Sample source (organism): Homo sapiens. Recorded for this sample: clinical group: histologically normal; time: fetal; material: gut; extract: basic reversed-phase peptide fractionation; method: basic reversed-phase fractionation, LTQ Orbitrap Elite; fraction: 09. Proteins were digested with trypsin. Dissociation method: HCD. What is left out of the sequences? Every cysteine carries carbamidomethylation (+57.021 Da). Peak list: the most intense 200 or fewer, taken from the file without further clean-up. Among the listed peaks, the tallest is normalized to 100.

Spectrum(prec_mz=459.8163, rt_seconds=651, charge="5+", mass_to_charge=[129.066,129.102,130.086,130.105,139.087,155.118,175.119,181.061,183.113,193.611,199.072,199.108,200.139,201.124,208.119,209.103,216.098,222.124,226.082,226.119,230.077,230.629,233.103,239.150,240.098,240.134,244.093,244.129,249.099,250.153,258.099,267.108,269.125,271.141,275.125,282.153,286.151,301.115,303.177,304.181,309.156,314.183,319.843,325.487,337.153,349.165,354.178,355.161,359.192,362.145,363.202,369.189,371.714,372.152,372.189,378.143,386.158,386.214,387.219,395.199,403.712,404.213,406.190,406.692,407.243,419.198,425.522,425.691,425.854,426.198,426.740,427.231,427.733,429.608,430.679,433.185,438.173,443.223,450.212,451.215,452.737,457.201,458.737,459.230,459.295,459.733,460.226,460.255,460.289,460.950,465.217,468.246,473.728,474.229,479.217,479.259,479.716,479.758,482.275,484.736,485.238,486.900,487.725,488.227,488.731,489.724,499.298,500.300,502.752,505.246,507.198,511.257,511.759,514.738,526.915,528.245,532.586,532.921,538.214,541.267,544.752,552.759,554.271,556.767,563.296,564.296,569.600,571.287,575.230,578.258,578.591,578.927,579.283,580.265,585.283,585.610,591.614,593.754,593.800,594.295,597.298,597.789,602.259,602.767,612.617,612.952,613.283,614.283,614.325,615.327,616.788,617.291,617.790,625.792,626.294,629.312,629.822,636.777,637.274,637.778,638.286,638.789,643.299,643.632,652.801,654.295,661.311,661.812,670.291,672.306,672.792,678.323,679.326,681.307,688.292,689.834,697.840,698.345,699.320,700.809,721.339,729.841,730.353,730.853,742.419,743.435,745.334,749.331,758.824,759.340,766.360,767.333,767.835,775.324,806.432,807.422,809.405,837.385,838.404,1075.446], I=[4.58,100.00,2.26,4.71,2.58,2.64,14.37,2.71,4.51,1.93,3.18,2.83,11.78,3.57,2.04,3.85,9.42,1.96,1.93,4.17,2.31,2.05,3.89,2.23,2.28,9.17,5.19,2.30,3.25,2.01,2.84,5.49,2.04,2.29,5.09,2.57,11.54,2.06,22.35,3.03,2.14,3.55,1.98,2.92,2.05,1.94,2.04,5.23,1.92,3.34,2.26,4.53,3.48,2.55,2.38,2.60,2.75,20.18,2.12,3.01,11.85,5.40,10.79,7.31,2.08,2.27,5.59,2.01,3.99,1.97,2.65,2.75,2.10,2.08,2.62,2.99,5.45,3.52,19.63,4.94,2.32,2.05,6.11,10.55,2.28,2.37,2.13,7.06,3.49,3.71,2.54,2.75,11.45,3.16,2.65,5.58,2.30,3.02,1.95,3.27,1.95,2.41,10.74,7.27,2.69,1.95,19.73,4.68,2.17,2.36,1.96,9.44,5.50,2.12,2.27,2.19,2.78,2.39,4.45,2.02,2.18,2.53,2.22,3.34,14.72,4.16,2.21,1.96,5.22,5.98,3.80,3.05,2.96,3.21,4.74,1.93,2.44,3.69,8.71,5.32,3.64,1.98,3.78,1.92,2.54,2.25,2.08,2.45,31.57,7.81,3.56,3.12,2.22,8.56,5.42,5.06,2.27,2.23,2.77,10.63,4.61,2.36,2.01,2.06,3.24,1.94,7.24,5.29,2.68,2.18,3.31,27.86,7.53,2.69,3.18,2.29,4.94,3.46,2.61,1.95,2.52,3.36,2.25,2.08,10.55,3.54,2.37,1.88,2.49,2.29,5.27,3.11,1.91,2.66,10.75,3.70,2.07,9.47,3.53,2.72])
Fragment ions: y1 at 175.119, b2-NH3 at 183.113, b2 at 200.139, internal-GGD at 230.077, y4-CH4SO++ at 250.153, y4++ at 282.153, internal-AGGD at 301.115, y2 at 303.177, y2 M+1 at 304.181, b3 at 314.183, b8+++ at 325.487, b9+++ at 349.165, internal-KNE-H2O at 354.178, y6-CH4SO++ at 371.714, internal-NEQ at 372.152, internal-KNE at 372.189, y3-CH4SO at 386.214, y3-CH4SO M+1 at 387.219, y6-NH3++ at 395.199, y6++ at 403.712, y6++ M+1 at 404.213, b7++ at 419.198, b12+++ at 425.522, b12+++ M+1 at 425.854, b4-NH3 at 426.198, y3-NH3 at 433.185, b4 at 443.223, y3 at 450.212, y3 M+1 at 451.215, b8-NH3++ at 479.217, y8-CH4SO++ at 479.259, b8-NH3++ M+1 at 479.716, y8-CH4SO++ M+1 at 479.758, y13+++ at 486.900, b8++ at 487.725, b8++ M+1 at 488.227, b8++ M+2 at 488.731, y4-CH4SO at 499.298, y4-CH4SO M+1 at 500.300, y8++ at 511.257, y8++ M+1 at 511.759, y14+++ at 532.586, y14+++ M+1 at 532.921, y4 at 563.296, y4 M+1 at 564.296, b5 at 571.287, b16+++ at 578.258, b16+++ M+1 at 578.591, b16+++ M+2 at 578.927, b11++ at 580.265, y5-CH4SO at 614.325, y5-CH4SO M+1 at 615.327, y11-H2O++ at 616.788, y11-H2O++ M+1 at 617.291, y11-H2O++ M+2 at 617.790, y11++ at 625.792, y11++ M+1 at 626.294, y12-CH4SO++ at 629.312, b12++ at 637.778, y12-NH3++ at 652.801, y12++ at 661.311, y12++ M+1 at 661.812, y5 at 678.323, y5 M+1 at 679.326, y13-CH4SO++ at 697.840, y13-CH4SO++ M+1 at 698.345, y13++ at 729.841, y6-CH4SO at 742.419, b7 at 837.385
Call: AKNEQEHHAGGDSQKDIM[Oxidation]QR
Conf.: 0.99
Mods: oxidation on M18
Theoretical neutral mass: 2294.0458 Da
Error: -0.3 ppm
Protein match: N-acetylgalactosaminyltransferase 7 (GALNT7, Q86SF2)
Protein positions: 91-110
Protein's organism: Homo sapiens
Measured neutral mass: 2294.045 Da